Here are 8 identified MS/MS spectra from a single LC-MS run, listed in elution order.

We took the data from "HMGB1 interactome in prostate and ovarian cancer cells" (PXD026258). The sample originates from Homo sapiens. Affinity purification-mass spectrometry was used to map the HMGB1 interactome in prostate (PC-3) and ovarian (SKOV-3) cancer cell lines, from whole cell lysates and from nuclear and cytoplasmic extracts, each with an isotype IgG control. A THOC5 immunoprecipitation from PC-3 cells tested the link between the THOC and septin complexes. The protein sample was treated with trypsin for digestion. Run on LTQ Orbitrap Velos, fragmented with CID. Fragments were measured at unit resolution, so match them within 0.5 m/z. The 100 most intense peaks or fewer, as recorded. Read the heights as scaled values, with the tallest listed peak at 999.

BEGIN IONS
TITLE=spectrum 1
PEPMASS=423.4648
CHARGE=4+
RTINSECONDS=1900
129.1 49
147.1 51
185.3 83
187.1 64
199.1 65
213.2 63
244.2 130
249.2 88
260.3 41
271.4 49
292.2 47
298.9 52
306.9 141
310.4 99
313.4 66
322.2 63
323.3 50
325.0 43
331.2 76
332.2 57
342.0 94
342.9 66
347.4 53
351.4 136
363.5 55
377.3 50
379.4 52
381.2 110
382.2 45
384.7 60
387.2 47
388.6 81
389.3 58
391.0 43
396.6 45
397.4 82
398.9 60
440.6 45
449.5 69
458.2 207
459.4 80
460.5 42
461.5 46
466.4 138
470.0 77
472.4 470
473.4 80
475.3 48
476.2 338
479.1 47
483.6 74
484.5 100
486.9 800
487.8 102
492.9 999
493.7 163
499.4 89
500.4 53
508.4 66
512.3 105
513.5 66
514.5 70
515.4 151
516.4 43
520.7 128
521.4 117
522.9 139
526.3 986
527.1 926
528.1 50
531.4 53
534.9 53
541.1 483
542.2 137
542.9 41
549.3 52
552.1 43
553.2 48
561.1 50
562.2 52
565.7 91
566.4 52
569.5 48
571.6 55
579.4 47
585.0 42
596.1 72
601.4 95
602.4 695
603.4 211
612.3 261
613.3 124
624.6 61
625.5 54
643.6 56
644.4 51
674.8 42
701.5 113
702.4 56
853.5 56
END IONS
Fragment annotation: y1 147.1, y6 612.3, y6++ 306.9, y9++ 458.2, y10++ 522.9, y13+++ 472.4, b6++ 388.6, a2 249.2, a3 377.3, y6 iso1 613.3
Best hit: IYKEIECSIAGAHEK (good)

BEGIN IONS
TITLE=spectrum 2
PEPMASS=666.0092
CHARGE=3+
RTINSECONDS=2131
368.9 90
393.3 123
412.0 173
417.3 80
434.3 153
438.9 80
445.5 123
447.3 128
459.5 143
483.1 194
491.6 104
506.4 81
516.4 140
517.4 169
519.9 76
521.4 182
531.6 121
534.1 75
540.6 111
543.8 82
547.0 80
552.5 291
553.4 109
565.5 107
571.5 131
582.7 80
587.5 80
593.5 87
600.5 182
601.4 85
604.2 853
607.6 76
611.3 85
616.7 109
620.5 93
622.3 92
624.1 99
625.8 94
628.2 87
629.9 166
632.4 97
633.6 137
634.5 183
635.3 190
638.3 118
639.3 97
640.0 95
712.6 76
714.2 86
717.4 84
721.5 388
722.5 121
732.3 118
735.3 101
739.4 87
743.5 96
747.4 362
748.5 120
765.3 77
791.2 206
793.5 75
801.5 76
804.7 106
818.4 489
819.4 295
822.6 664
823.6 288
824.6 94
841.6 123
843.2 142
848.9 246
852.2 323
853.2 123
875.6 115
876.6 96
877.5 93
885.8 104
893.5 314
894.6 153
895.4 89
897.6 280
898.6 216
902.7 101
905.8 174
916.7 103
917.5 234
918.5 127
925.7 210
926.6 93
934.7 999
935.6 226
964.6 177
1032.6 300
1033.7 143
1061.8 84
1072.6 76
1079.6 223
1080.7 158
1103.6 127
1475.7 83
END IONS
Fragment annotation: y5 607.6, y7 822.6, y9 1032.6, y10 1103.6, y10++ 552.5, b9 893.5, b9++ 447.3, b10 964.6, b10++ 483.1, b11++ 531.6, b18++ 925.7, y14-H2O++ 765.3, y7 iso1 823.6, b9 iso1 894.6, y9 iso1 1033.7
Best hit: SCSATMSKPAPLNTFLSIK (good)

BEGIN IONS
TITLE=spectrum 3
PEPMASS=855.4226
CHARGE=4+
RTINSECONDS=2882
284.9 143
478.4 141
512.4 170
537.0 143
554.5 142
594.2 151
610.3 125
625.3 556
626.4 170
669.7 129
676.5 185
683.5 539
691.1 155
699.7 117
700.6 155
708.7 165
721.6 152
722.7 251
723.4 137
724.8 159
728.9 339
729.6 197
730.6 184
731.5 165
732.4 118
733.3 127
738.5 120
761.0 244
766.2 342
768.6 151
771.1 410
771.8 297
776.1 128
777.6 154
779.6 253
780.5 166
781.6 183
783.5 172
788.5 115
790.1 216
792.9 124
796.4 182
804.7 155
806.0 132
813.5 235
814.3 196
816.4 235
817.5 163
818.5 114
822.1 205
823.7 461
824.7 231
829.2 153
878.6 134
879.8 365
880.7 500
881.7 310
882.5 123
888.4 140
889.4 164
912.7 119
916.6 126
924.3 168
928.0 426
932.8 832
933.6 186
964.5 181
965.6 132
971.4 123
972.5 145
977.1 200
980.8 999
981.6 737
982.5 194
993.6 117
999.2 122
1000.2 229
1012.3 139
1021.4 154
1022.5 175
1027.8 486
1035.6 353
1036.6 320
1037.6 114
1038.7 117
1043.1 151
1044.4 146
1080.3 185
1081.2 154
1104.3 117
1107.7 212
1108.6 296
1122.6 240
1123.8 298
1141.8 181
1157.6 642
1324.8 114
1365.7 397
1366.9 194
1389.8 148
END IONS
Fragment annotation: y8 964.5, y9 1035.6, y10 1122.6, y15++ 823.7, y16++ 879.8, y19++ 1044.4, b5 478.4, b6 625.3, b7 722.7, b10 1107.7, b14++ 781.6, b20+++ 728.9, b10++ or b15+++ 554.5, b6 iso1 626.4, y8 iso1 965.6
Best hit: LGGLHFPKEQPQQTVIADHSLSASHMETTMK (firm)
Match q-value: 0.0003

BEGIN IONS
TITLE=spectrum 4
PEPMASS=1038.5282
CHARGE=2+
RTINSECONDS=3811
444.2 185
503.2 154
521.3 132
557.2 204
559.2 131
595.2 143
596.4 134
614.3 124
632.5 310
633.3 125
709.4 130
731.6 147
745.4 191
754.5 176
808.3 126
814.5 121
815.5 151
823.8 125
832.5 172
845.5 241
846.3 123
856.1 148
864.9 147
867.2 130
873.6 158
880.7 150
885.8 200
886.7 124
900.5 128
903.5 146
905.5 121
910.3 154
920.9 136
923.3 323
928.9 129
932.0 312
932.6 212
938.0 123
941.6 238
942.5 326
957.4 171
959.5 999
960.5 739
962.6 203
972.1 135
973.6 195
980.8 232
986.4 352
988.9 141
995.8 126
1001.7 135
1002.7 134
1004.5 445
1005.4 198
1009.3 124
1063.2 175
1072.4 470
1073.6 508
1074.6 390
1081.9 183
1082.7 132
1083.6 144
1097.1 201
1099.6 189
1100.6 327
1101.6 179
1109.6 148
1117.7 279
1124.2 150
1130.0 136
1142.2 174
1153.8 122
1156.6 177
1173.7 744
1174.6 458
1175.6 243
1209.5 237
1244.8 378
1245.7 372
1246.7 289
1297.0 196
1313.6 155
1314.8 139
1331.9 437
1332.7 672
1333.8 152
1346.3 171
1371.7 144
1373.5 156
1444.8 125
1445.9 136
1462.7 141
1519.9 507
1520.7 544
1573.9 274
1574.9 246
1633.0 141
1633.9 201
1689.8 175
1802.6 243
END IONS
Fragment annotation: y4 503.2, y5 632.5, y6 731.6, y7 845.5, y8 959.5, y10 1173.7, y11 1244.8, y12 1331.9, y14 1519.9, y15 1633.0, y16++ 873.6, b4 444.2, b7 745.4, b8 832.5, b9 903.5, b10 1004.5, b11 1117.7, b14 1444.8, b15 1573.9, y8-NH3 942.5, b8-H2O 814.5, b8-NH3 815.5, y5 iso1 633.3, y8 iso1 960.5, b10 iso1 1005.4, y10 iso1 1174.6, y11 iso1 1245.7, y14 iso1 1520.7, b15 iso1 1574.9
Best hit: TTQIIGMSATLNNVEDLQK (firm)
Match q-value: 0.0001

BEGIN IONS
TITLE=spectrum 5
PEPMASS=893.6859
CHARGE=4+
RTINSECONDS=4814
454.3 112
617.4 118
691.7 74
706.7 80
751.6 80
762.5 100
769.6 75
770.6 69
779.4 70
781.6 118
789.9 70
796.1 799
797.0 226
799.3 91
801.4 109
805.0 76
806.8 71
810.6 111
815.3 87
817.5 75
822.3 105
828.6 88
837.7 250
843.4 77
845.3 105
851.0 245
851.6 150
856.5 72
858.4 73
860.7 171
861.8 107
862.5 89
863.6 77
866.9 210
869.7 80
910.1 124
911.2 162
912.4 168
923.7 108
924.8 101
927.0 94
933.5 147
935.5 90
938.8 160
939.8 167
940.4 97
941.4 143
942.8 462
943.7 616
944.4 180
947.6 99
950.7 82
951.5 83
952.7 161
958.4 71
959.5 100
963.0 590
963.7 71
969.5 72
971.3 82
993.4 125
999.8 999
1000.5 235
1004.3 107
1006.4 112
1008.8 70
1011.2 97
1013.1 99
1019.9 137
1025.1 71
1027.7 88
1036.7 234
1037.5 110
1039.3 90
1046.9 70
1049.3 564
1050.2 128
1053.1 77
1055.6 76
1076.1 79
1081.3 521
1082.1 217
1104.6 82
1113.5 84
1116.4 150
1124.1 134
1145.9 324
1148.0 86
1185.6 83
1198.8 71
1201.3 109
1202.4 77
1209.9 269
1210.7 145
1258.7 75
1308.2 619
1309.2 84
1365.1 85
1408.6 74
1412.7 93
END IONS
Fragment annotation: y13++ 796.1, y15++ 942.8, y16++ 999.8, y17++ 1081.3, y18++ 1145.9, y19++ 1209.9, y26+++ 1049.3, b8 845.3, b9 958.4, b10 1055.6, b19++ 1113.5, b9-H2O 940.4, a8 817.5
Best hit: LNSIMQASLPVQEYLFM(+15.99)PFDQAHKQYETAR (good)
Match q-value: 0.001

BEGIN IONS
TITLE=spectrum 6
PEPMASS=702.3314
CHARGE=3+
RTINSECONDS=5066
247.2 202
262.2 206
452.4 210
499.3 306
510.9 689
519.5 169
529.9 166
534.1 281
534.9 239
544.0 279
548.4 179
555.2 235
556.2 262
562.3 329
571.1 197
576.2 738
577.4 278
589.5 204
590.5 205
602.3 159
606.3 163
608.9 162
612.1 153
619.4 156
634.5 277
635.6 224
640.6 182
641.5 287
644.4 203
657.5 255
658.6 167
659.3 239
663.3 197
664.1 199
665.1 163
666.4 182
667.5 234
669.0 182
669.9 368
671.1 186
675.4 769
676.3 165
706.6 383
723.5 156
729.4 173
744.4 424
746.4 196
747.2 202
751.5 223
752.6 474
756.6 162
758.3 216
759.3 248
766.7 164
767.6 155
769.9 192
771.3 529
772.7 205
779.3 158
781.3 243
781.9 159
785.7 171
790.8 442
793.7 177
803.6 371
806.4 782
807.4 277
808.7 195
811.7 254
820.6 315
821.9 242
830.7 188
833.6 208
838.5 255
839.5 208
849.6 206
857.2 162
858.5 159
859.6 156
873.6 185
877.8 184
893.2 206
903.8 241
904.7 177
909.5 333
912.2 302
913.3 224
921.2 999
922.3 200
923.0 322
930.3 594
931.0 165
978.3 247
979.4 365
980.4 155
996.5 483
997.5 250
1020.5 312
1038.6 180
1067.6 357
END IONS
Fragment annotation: y2 262.2, y5 576.2, y7 806.4, y8 909.5, y9 996.5, y10 1067.6, y12++ 634.5, y14++ 772.7, y17++ 930.3, b2 247.2, b5 562.3, b6 675.4, b7 838.5, b9 1038.6, y5 iso1 577.4, b6 iso1 676.3, y7 iso1 807.4, y9 iso1 997.5
Best hit: VFSDIIYTVASCTENEASR (good)

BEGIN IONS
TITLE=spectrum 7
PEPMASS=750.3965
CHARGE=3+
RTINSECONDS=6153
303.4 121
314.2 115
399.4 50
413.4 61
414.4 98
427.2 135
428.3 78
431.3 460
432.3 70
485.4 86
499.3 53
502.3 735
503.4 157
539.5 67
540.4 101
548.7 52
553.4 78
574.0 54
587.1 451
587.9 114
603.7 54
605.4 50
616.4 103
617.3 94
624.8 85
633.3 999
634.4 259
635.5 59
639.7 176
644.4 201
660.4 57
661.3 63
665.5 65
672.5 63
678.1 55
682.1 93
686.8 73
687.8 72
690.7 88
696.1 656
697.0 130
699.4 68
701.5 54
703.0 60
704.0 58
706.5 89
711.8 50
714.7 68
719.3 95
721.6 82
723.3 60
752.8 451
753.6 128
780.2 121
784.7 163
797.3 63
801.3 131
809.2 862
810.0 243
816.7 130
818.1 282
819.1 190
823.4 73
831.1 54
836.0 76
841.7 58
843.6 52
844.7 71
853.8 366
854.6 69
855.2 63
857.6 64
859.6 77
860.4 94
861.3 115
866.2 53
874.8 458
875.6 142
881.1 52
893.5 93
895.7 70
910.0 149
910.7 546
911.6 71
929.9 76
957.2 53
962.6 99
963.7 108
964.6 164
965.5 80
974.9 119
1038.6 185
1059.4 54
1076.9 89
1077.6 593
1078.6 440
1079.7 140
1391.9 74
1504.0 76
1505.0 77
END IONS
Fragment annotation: y2 303.4, y3 431.3, y4 502.3, y5 633.3, y7 859.6, y8 962.6, y10++ 587.1, b4 413.4, b6 665.5, b8 893.5, b9 964.6, b10 1077.6, b10++ 539.5, b12++ 644.4, b13++ 696.1, b14 1504.0, b14++ 752.8, b15++ 809.2, b16++ 874.8, y5-NH3 616.4, b17++ or y16-H2O++ 910.0, y3 iso1 432.3, y4 iso1 503.4, y5 iso1 634.4, b9 iso1 965.5, b10 iso1 1078.6, b14 iso1 1505.0
Best hit: DALLDHDLALPLCLLMAQQR (good)

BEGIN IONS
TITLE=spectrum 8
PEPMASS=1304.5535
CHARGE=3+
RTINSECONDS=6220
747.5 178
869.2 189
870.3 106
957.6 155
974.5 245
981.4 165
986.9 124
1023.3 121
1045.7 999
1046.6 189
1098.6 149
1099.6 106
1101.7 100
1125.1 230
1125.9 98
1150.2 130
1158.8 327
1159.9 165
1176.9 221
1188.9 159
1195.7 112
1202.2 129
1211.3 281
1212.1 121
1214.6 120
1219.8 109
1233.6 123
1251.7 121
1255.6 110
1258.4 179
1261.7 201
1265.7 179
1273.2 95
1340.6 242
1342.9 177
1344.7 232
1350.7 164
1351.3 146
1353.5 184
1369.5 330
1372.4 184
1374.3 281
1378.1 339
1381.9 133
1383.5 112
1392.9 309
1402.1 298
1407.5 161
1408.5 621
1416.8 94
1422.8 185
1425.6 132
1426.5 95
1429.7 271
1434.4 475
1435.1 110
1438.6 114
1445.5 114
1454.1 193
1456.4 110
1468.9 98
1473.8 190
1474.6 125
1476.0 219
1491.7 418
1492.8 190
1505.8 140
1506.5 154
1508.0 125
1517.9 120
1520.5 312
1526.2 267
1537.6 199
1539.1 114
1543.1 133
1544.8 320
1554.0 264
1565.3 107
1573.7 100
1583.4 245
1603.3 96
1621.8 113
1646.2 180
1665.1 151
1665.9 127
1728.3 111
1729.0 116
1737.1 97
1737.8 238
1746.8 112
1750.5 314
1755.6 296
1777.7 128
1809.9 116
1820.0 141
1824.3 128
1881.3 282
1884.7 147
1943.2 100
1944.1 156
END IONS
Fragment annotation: y6 747.5, y8 974.5, y9 1045.7, y10 1158.8, y12 1392.9, y15 1737.1, y19++ 1125.1, y21++ 1211.3, y27++ 1565.3, y30++ 1728.3, b11 1098.6, b13 1344.7, b14 1491.7, b26++ 1434.4, b29++ 1583.4, y8-NH3 957.6, b14-H2O 1473.8, y9 iso1 1046.6, b11 iso1 1099.6, y10 iso1 1159.9, b14-H2O iso1 1474.6, b14 iso1 1492.8
Best hit: GVGDQPNDSEVDMFGDYDSFTENSFIAQVDDLEQK (good)
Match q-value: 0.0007